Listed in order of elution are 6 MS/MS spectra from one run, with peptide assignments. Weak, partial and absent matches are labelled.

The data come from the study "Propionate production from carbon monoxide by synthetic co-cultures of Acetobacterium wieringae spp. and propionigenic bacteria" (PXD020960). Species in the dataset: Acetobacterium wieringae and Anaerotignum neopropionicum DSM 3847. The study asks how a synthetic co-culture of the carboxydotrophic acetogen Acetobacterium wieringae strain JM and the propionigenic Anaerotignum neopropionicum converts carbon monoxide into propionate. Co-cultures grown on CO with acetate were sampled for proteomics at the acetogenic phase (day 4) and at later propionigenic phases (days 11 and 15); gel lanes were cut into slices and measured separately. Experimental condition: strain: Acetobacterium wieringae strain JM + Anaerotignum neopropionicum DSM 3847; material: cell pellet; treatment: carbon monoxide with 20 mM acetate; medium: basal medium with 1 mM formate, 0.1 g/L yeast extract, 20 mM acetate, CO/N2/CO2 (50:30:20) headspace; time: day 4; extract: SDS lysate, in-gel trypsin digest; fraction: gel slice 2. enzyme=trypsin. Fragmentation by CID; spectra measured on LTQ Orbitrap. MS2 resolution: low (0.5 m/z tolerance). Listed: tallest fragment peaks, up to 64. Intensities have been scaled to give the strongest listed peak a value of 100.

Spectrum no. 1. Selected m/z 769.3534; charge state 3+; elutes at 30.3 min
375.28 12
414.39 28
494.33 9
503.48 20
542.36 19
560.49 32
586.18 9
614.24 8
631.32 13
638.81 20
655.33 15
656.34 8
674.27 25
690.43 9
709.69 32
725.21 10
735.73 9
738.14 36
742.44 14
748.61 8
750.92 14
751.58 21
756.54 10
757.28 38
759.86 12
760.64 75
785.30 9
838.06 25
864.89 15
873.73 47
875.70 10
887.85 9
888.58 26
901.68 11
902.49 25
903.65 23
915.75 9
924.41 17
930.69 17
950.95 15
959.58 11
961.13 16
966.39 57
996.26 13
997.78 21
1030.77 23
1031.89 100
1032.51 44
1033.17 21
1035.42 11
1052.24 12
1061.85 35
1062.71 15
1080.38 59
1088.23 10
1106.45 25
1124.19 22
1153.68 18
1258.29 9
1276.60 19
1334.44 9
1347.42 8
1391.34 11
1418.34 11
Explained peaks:
| m/z | ion |
|---|---|
| 375.28 | y3 +EVK |
| 503.48 | y5 +GA |
| 560.49 | y6 +G |
| 631.32 | y7 +A |
| 760.64 | y8 +E |
| 888.58 | y10 +GA |
| 1030.77 | y12 +AA |
| 1106.45 | b11 |
| 1276.60 | b13 +AV |
| 638.81 | b13^2+ |
| 709.69 | b15^2+ +AA |
| 738.14 | b16^2+ +G |
| 873.73 | b19^2+ +AEA |
| 902.49 | b20^2+ +G |
| 966.39 | b22^2+ +GA |
| 1080.38 | b24^2+ +EV |
| 542.36 | y6-H2O |
| 742.44 | y8-H2O |
| 959.58 | y11 or b10-H2O |
Candidate sequences:
* SGTGNTQEMAEAVAAGAEAGGAEVK (90%)
Error: -4.7 ppm

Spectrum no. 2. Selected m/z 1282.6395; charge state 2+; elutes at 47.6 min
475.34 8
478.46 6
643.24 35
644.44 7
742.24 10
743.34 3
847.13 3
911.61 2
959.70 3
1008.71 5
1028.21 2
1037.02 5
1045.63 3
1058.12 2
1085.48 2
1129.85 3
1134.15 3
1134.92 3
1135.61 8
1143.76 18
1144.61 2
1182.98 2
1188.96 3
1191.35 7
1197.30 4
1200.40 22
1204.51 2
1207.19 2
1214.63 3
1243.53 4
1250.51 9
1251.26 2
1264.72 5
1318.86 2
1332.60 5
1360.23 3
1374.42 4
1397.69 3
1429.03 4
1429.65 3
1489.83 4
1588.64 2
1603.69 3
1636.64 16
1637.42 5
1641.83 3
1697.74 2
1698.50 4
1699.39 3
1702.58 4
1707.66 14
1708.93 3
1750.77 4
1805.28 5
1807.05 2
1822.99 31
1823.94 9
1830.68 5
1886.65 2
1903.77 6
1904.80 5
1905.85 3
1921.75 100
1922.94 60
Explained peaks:
| m/z | ion |
|---|---|
| 475.34 | y4 |
| 643.24 | y6 +PA |
| 742.24 | y7 +V |
| 1204.51 | y11 |
| 1332.60 | y12 +K |
| 1588.64 | y14 +QQ |
| 1636.64 | b14 |
| 1707.66 | b15 +A |
| 1921.75 | b17 +DV |
| 1143.76 | b21^2+ |
| 1200.40 | b22^2+ +L |
| 1903.77 | b17-H2O |
| 644.44 | y6 13C |
| 743.34 | y7 13C |
| 1922.94 | b17 13C |
Candidate sequences:
* GNFGTAWQNQQKEFADVPAPVLF (99%)
Error: +5.8 ppm

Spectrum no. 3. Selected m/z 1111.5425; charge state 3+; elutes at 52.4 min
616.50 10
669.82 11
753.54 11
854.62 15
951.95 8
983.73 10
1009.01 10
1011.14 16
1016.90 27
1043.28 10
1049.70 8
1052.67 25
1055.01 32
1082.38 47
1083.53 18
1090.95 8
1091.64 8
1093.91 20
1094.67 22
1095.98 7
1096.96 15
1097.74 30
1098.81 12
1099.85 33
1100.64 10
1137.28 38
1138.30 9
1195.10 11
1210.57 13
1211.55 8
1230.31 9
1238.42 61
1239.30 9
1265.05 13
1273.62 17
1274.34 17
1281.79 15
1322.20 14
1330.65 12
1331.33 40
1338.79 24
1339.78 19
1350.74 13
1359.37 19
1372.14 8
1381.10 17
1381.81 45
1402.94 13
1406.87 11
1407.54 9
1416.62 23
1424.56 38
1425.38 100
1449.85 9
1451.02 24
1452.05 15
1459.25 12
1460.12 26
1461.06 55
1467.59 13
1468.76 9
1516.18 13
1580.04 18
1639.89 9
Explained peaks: no ion series assigned
Candidate sequences: unassigned

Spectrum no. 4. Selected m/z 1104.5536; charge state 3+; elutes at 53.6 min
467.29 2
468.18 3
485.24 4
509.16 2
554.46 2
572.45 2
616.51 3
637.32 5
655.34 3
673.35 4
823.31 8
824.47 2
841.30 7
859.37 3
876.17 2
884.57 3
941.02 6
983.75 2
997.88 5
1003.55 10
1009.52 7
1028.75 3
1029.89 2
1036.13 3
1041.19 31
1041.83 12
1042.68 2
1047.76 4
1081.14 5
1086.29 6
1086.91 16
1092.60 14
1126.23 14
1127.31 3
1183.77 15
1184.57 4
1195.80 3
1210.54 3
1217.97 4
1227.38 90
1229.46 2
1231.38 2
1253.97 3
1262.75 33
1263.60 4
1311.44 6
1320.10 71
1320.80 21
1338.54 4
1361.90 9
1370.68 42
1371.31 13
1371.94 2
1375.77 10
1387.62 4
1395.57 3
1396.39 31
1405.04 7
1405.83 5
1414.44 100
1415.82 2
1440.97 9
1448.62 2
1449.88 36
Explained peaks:
| m/z | ion |
|---|---|
| 1210.54 | y10 |
| 884.57 | y16^2+ |
| 941.02 | y17^2+ +L |
| 1041.19 | y19^2+ +SL |
| 1126.23 | y21^2+ +GI |
| 1183.77 | y22^2+ +D |
| 1227.38 | y23^2+ +S |
| 1262.75 | y24^2+ +A |
| 1320.10 | y25^2+ +N(+0.98) |
| 1370.68 | y26^2+ +T |
| 1414.44 | y27^2+ +S |
| 1449.88 | y28^2+ +A |
| 485.24 | b5 |
| 572.45 | b6 +S |
| 673.35 | b7 +T |
| 859.37 | b9 +N(+0.98)A |
| 1448.62 | b29^2+ |
| 1361.90 | y26-H2O^2+ |
| 1440.97 | y28-H2O^2+ |
| 1003.55 | y29-H2O^3+ |
| 467.29 | b5-H2O |
| 468.18 | b5-NH3 |
| 655.34 | b7-H2O |
| 841.30 | b9-H2O |
Candidate sequences:
* GLDQASTN(+0.98)ASDGISLLQTAEGALNETHSILQR (98%)
Error: +3.4 ppm

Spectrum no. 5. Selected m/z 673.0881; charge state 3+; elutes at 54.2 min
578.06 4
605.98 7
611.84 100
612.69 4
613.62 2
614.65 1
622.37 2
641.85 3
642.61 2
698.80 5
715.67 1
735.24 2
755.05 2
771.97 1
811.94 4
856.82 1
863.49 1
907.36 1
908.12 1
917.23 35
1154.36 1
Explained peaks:
| m/z | ion |
|---|---|
| 578.06 | y11^2+ |
| 698.80 | y13^2+ +LK |
| 755.05 | y14^2+ +I |
| 811.94 | y15^2+ +N |
| 917.23 | y17^2+ +PI |
| 611.84 | y17^3+ |
| 622.37 | b6 |
Candidate sequences:
* AIPINILKPILNEIVATGK (99%)
Error: +3.8 ppm

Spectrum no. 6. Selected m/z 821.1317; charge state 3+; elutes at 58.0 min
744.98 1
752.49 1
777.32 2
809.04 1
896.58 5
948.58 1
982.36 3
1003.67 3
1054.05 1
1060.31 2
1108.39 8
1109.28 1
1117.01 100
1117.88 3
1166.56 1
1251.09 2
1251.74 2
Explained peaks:
| m/z | ion |
|---|---|
| 982.36 | b9 |
| 1166.56 | b11 +AI |
| 1003.67 | b18^2+ |
| 1117.01 | b20^2+ +NI |
| 1108.39 | b20-H2O^2+ |
Candidate sequences:
* QLGIENITIAIQDLNQQLNIPL (60%)